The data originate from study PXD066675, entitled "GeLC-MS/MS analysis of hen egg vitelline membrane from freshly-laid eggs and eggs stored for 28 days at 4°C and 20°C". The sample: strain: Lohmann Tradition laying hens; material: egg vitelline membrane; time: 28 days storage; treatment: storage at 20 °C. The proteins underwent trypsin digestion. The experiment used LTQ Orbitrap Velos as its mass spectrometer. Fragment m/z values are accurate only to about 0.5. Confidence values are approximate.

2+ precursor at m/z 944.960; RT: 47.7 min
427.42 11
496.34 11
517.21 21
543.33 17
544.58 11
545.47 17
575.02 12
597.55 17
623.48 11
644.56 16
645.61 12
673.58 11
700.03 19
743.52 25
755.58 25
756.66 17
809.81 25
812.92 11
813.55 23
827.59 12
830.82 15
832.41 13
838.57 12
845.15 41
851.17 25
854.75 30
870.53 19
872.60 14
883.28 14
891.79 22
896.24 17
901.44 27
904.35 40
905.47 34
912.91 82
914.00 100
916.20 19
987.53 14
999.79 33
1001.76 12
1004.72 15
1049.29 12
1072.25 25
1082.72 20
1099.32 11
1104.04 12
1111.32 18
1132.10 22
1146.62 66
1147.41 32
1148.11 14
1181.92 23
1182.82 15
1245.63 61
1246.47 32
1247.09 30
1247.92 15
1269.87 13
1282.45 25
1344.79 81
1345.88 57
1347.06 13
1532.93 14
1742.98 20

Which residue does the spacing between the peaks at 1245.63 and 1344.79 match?
The spacing comes out at 99.16. That corresponds to valine (V), residue mass 99.07.

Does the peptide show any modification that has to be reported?
Yes, as follows: carbamidomethylation on C4 and oxidation on M8.

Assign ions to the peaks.
y4 at 496.34, y5 at 597.55, y7 at 755.58, y8 at 870.53, y9 at 999.79, y10 at 1146.62, y11 at 1245.63, y11 2+ at 623.48, y12 at 1344.79, y15 2+ at 845.15, b5 at 545.47, b7 at 743.52, b16 at 1742.98, y11 M+1 at 1246.47, y12 M+1 at 1345.88

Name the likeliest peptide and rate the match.
AEAC(+57.02)IVVM(+15.99)EDGTTHVLK
Assignment confidence: 99%

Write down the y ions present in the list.
y4, y5, y7, y8, y9, y10, y11, y12 and y15.